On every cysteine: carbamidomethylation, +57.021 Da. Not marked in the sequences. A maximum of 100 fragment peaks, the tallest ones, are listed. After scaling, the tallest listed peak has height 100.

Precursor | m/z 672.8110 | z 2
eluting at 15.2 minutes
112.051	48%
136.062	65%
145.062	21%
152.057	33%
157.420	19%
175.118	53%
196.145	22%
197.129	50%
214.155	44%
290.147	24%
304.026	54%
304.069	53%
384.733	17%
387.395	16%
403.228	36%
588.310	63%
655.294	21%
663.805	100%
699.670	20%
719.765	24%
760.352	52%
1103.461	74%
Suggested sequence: QLDNNGDGQLDR
How sure: very high
Elemental formula: C52H85N19O23; Calculated mass: 1343.6066 Da; Intensity explained: 49%; Cleavages seen: 6 of 11; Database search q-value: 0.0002; Protein: Calcium-dependent protein kinase 1 (CDPK3, A0A125YQG4); Position in protein: 392-403; Residues whose order the peaks leave open: Q1-L2, D3-N5, G6-D7, G8-Q9
Peak labels: 663.81 (precursor-H2O^2) | 1103.46 (y10) | 588.31 (y5) | 175.12 (y1) | 760.35 (y7) | 214.16 (a2) | 403.23 (y3) | 290.15 (y2)

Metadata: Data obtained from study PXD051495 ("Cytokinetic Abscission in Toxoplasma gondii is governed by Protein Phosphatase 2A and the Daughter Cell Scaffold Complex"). Sample species: Toxoplasma gondii. Parasite lysates immunoprecipitated with anti-Ty or anti-myc on protein A beads; iST kit (IP) or urea/trypsin in-solution digestion (input); nanoLC C18 90 min gradient, Q Exactive HF, data-dependent HCD. The protease here was trypsin. Spectrometer: Q Exactive HF.